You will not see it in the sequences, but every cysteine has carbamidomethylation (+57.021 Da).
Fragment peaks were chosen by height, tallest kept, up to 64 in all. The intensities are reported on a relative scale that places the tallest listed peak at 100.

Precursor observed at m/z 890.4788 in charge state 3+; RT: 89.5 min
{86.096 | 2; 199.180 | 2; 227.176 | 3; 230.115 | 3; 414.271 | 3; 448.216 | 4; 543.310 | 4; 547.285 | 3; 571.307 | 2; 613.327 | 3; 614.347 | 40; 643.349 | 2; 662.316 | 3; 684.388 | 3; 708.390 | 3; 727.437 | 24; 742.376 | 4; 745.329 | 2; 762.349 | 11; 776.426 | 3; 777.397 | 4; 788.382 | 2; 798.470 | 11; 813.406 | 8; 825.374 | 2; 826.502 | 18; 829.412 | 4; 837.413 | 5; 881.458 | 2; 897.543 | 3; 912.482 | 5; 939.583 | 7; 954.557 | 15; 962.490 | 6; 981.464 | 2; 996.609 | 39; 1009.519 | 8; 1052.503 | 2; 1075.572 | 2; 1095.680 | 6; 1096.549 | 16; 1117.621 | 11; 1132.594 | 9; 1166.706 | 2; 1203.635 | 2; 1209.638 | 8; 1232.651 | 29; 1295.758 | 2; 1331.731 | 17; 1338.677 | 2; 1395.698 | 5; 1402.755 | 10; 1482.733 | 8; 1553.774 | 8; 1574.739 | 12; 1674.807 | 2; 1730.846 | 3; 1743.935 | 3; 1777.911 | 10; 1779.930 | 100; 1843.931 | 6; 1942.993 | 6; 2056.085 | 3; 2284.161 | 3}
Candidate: SATQNM(ox)IPSKTGAAEAVGLVLPELAGK (prob. 90%)
PTMs: oxidation on M6 | Molecular formula: C115H197N31O39S | Precursor mass error: +1.5 ppm | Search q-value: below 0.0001 | Neutral mass: 2668.415 Da
Peak annotations: y6 = 614.347, y7 = 727.437, y8 = 826.502, y9 = 939.583, y10 = 996.609, y11 = 1095.680, y12 = 1166.706, y13 = 1295.758, y20++ = 954.557, b7 = 762.349, b16 = 1574.739, b17++ = 837.413, b18 = 1730.846, b19 = 1843.931, b20 = 1942.993, b21 = 2056.085, b7-NH3 = 745.329, b19-CH4SO = 1779.930, b23-H2O++ = 1132.594, int(TGA) = 230.115, immonium L/I = 86.096

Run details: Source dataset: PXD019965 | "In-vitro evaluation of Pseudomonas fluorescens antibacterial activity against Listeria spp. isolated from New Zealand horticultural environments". The material is from Pseudomonas fluorescens. Sample details: material: cells; medium: BHI broth; time: 24 h growth; extract: whole-cell lysate, tryptic digest. Digestion enzyme: trypsin. Tandem mass spectra were obtained on TripleTOF 6600.